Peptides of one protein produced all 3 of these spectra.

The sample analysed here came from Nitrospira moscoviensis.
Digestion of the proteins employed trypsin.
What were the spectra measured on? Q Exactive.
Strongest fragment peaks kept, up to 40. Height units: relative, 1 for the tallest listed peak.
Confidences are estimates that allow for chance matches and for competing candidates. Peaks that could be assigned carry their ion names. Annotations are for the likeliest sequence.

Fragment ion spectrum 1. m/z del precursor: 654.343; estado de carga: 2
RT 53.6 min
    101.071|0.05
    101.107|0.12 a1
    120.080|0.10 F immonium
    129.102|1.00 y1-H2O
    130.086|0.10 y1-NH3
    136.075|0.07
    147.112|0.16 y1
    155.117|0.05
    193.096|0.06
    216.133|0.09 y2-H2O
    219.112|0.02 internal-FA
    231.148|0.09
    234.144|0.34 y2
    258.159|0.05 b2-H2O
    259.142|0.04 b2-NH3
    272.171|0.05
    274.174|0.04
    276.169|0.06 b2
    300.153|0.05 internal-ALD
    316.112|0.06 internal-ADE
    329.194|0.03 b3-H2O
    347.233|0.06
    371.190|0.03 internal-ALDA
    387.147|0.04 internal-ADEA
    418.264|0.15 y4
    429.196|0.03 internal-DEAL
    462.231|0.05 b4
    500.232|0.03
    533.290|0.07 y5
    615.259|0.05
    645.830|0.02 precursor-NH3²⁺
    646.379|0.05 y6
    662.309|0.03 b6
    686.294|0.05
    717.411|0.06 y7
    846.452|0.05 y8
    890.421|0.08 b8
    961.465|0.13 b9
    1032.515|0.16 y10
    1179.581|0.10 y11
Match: KFADEALDALSK (confidence 99%)

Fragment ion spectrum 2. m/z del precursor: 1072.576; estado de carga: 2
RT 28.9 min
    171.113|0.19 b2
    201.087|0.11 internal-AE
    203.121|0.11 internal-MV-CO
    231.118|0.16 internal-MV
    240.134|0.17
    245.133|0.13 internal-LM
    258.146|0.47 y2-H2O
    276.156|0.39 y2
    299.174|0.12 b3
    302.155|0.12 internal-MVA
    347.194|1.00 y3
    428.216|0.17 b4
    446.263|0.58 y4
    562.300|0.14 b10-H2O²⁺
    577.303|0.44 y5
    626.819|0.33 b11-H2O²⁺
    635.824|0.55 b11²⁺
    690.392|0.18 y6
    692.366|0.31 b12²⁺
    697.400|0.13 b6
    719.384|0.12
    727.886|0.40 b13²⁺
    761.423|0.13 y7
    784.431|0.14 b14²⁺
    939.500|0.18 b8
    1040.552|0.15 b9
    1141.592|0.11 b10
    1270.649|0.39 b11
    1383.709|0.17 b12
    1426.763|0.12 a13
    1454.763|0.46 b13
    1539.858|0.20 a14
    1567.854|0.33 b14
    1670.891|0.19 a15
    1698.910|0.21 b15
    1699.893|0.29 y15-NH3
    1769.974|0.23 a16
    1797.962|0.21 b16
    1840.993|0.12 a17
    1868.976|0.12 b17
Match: AVQEIRNQTTELALMVAEK (confidence 99%)

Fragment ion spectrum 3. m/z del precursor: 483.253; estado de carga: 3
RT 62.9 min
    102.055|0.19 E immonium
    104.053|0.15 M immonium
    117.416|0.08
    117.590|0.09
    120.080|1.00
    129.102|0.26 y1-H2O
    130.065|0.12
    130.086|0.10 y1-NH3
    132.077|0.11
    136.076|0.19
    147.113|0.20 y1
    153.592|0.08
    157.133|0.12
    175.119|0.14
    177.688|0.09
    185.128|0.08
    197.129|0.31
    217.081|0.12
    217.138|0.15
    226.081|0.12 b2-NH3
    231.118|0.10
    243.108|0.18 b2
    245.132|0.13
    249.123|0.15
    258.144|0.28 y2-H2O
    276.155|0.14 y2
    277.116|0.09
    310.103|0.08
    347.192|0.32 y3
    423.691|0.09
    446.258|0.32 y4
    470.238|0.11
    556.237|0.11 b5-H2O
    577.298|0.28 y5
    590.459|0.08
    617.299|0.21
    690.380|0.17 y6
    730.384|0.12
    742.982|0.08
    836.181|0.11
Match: NQTTELALMVAEK (confidence 99%)

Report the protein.
ATP synthase subunit b (atpF, A0A0K2GI75).

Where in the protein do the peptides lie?
AVQEIRNQTTELALMVAEK (122-140), NQTTELALMVAEK (128-140), KFADEALDALSK (153-164).

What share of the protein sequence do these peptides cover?
The coverage comes to 31 of 168 residues, or 18%.